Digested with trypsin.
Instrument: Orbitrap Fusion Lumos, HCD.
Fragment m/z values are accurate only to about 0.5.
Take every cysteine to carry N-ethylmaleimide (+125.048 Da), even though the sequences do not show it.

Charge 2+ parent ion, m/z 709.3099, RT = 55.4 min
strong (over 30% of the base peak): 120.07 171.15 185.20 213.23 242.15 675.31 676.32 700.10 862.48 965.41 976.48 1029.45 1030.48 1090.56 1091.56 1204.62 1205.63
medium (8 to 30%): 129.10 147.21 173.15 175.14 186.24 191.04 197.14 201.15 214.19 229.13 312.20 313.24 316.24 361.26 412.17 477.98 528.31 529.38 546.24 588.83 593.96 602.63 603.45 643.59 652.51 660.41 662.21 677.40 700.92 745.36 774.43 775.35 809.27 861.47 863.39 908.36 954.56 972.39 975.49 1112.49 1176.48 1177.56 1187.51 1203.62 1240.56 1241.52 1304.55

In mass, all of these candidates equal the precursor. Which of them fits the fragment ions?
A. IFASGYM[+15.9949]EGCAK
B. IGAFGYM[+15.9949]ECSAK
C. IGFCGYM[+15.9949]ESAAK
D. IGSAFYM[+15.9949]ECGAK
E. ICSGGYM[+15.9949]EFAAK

Answer: B
b and y ions matched in the spectrum: 4 for A, 11 for B, 6 for C, 4 for D and 3 for E.

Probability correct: 99%
Identified fragments:
120.07  imm. F
129.10  y1-H2O
147.21  y1
171.15  b2
201.15  y2-NH3
242.15  b3
361.26  a4
588.83  y9++
662.21  y5
700.10  p-H2O++
809.27  y6
972.39  y7
1029.45  y8
1030.48  y8 isotope
1176.48  y9
1177.56  y9 isotope
1304.55  y11